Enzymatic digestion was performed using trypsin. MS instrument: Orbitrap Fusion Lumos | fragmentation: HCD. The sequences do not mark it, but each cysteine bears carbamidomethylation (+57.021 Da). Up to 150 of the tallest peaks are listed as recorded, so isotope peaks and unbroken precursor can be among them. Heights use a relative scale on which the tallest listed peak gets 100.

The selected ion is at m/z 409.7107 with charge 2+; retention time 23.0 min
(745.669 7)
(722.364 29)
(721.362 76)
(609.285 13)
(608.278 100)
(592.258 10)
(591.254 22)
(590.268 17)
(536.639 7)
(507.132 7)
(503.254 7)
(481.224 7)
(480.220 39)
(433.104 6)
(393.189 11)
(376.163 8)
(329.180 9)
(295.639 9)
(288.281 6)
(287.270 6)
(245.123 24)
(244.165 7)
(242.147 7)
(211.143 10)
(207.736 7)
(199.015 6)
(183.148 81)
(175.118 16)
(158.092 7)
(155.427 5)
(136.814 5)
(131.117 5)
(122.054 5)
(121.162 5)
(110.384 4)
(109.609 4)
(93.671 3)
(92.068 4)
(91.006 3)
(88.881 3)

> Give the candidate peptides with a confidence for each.
1) PLQSMSR [99%]

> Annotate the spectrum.
y1-NH3+ 158.09
y1+ 175.12
a2+ 183.15
b2+ 211.14
internal LQ 242.15
y2-NH3+ 245.12
y5-H2O++ 295.64
internal LQS 329.18
y3-NH3+ 376.16
y3+ 393.19
y4+ 480.22
y4+ isotope 481.22
y5-H2O+ 590.27
y5-NH3+ 591.25
y5-NH3+ isotope 592.26
y5+ 608.28
y5+ isotope 609.29
y6+ 721.36
y6+ isotope 722.36

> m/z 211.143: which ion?
You are looking at b2+ at m/z 211.143, which corresponds to the first 2 residues (PL), charge 1+.